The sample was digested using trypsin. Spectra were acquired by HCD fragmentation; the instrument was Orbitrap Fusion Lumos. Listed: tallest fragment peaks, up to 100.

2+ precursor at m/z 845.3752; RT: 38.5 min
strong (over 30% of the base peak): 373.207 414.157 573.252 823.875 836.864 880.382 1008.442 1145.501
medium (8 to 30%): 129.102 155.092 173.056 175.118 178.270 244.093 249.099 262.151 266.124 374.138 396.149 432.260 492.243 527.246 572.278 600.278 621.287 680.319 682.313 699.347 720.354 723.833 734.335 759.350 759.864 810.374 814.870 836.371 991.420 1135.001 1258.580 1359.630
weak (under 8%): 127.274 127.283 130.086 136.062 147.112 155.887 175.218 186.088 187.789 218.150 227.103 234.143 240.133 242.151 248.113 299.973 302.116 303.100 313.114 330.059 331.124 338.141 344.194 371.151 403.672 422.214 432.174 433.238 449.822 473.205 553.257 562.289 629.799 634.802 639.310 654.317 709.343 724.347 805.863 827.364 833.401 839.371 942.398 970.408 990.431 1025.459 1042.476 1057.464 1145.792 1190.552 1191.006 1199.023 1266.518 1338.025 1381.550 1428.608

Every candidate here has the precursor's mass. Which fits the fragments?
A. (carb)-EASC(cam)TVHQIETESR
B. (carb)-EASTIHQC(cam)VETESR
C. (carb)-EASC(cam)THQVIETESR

The answer is (carb)-EASTIHQC(cam)VETESR, option B. The b and y ion matches total 12 for A, 23 for B and 12 for C.

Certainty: 0.85
Fragment matches: 175.12 = y1, 262.15 = y2, 492.24 = y4, 621.29 = y5, 720.35 = y6, 880.38 = y7, 1008.44 = y8, 1145.50 = y9, 573.25 = y9²⁺, 1258.58 = y10, 629.80 = y10²⁺, 1359.63 = y11, 680.32 = y11²⁺, 723.83 = y12²⁺, 759.35 = y13²⁺, 173.06 = b1, 244.09 = b2, 331.12 = b3, 432.17 = b4, 682.31 = b6, 810.37 = b7, 970.41 = b8, 1428.61 = b12, 990.43 = y8-H2O, 991.42 = y8-NH3, 313.11 = b3-H2O, 414.16 = b4-H2O, 527.25 = b5-H2O, 654.32 = a6, 836.37 = precursor-H2O²⁺, 836.86 = precursor-NH3²⁺, 266.12 = int HQ, 373.21 = int ASTI